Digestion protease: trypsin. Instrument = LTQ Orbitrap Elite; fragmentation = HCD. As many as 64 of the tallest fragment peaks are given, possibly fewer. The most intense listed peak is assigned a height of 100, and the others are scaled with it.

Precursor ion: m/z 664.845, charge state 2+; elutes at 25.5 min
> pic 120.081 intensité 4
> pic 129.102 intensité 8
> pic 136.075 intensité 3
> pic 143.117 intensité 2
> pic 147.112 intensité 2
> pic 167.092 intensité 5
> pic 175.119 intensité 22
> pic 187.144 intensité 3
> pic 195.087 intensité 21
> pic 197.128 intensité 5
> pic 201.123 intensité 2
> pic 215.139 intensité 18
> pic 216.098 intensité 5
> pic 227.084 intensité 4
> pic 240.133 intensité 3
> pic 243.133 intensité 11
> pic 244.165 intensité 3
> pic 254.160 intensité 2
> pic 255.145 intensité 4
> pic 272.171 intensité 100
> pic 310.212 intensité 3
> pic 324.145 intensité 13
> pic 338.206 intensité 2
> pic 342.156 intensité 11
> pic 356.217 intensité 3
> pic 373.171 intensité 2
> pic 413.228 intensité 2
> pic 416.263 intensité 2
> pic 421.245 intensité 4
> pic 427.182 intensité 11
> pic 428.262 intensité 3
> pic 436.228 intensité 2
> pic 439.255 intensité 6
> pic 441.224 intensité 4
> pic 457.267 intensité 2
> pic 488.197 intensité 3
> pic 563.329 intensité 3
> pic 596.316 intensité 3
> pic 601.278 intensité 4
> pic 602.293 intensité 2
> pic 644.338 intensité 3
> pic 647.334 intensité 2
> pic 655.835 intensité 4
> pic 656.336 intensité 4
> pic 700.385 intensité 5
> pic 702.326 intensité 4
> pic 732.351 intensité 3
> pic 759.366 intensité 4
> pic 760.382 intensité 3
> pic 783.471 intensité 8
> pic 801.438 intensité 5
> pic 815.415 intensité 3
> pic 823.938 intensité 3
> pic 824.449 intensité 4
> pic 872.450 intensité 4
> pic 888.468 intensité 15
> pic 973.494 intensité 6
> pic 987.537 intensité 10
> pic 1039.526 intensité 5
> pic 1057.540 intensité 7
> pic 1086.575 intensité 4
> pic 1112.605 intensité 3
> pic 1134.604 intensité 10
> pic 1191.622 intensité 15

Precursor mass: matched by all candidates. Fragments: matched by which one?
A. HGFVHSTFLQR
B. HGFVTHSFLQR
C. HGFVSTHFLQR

Candidate C: HGFVSTHFLQR.

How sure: high, 99%
Annotation:
m/z 120.081: immonium F
m/z 167.092: a2
m/z 175.119: y1
m/z 195.087: b2
m/z 324.145: b3-18
m/z 342.156: b3
m/z 413.228: a4
m/z 416.263: y3
m/z 436.228: y7-17(2+)
m/z 441.224: b4
m/z 563.329: y4
m/z 596.316: y10(2+)
m/z 655.835: precursor-18(2+)
m/z 656.336: precursor-17(2+)
m/z 700.385: y5
m/z 801.438: y6
m/z 888.468: y7
m/z 987.537: y8
m/z 1134.604: y9
m/z 1191.622: y10
Probably mixed in: ELLTLDEKDPR/2 at m/z 664.86, with b2 243.133, y2 272.171, b3 356.217, b4 457.267, y5 644.338, y6 759.366, y7 872.450, y8 973.494, b9 1057.540, y9 1086.575